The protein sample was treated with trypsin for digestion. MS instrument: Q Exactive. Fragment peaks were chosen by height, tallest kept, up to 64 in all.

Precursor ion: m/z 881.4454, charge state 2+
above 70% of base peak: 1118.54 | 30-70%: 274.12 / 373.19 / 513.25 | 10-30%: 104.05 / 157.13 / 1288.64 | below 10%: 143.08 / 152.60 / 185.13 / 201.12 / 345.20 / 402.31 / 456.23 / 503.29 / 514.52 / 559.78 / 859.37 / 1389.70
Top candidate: (+43.01)-VMVTGLPSSASWQDLK (about even)
Labelled peaks:
503.29 → y4
1118.54 → y10
559.78 → y10^2
1288.64 → y12
1389.70 → y13
143.08 → b1
274.12 → b2
373.19 → b3
456.23 → b4-H2O
513.25 → b5-H2O
345.20 → a3
201.12 → int. VT
104.05 → immonium M